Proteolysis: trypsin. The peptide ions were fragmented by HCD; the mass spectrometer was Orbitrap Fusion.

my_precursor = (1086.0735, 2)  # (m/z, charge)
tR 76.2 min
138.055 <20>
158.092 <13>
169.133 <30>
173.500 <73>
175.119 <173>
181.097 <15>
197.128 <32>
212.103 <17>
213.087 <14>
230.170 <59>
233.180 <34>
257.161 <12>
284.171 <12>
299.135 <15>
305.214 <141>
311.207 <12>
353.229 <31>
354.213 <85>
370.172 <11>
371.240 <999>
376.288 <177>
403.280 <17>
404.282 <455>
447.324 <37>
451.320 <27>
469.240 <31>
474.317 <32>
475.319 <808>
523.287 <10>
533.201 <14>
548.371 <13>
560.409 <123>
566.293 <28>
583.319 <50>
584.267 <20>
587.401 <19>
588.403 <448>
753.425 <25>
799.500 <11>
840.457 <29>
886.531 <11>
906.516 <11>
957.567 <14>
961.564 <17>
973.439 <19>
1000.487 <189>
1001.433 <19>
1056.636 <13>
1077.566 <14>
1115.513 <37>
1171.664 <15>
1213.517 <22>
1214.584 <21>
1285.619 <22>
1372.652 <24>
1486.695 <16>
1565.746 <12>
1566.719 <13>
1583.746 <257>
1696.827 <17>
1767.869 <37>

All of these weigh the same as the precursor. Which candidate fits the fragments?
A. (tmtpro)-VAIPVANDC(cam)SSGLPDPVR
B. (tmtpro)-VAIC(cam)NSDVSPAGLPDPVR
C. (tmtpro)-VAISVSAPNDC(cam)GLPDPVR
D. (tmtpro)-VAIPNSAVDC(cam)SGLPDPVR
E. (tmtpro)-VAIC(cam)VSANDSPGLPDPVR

D, (tmtpro)-VAIPNSAVDC(cam)SGLPDPVR.

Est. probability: 0.99
Identified fragments: 158.092 [y1-NH3], 169.133 [int. PV-CO], 175.119 [y1], 197.128 [int. PV], 212.103 [int. PN], 213.087 [int. PD], 257.161 [y2-NH3], 299.135 [int. PNS], 305.214 [intact tag], 353.229 [y3-H2O], 354.213 [y3-NH3], 370.172 [int. PNSA], 371.240 [y3], 376.288 [a1], 404.282 [b1], 447.324 [a2], 469.240 [y4-NH3], 475.319 [b2], 560.409 [a3], 566.293 [y5-NH3], 583.319 [y5], 584.267 [int. PNSAVD], 588.403 [b3], 753.425 [y7], 799.500 [b5], 840.457 [y8], 886.531 [b6], 957.567 [b7], 1000.487 [y9], 1056.636 [b8], 1077.566 [p-NH3^2], 1115.513 [y10], 1171.664 [b9], 1214.584 [y11], 1285.619 [y12], 1372.652 [y13], 1486.695 [y14], 1565.746 [y15-H2O], 1566.719 [y15-NH3], 1583.746 [y15], 1696.827 [y16], 1767.869 [y17]